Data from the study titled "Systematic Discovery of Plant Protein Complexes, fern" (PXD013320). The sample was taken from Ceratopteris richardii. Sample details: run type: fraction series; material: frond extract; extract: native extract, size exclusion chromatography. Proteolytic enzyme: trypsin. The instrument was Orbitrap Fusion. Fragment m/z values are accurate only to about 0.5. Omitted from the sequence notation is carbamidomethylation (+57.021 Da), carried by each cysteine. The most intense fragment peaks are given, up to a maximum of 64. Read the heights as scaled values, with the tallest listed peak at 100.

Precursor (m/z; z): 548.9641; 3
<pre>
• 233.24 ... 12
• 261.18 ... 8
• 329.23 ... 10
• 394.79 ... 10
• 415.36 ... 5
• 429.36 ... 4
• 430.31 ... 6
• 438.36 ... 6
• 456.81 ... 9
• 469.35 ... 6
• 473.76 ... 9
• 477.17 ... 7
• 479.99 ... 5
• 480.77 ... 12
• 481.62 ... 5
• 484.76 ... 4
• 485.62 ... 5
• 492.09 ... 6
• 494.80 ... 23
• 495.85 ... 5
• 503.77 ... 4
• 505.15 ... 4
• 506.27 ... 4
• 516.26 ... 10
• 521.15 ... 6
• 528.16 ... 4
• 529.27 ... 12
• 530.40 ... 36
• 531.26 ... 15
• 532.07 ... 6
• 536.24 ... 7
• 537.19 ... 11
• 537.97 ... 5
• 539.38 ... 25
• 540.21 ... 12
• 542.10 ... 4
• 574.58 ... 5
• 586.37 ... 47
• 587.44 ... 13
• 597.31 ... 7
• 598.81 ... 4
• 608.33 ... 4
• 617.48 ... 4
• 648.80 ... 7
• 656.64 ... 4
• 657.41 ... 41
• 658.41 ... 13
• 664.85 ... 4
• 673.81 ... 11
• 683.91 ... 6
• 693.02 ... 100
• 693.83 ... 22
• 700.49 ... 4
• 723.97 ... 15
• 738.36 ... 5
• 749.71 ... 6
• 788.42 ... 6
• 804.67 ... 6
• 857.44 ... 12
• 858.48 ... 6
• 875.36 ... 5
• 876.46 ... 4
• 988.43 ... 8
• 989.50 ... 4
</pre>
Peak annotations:
* 233.24 = a2
* 261.18 = b2
* 329.23 = y7++
* 394.79 = y8++
* 429.36 = b8++
* 430.31 = y4
* 494.80 = b9++
* 529.27 = y5
* 530.40 = b10++
* 586.37 = y6
* 587.44 = y6 13C
* 608.33 = b12++
* 657.41 = y7
* 658.41 = y7 13C
* 664.85 = b13++
* 693.02 = y14++
* 700.49 = b14++
* 788.42 = y8
* 857.44 = b8
* 858.48 = b8 13C
* 988.43 = b9
* 989.50 = b9 13C
Peptide call: FISGHSDLMAGVLAVK - firm, 99%
Elemental formula: C74H121N19O21S | Precursor error: -0.0 ppm | Matched intensity: 55% | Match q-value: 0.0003 | Source protein: Cystathionine beta-lyase, chloroplastic (KP509_12G044700, A0A8T2TIM7) | Residues: 269-284 | Protein's organism: Ceratopteris richardii | Residues the ladder does not order: F1-I2, S3-L8, V15-K16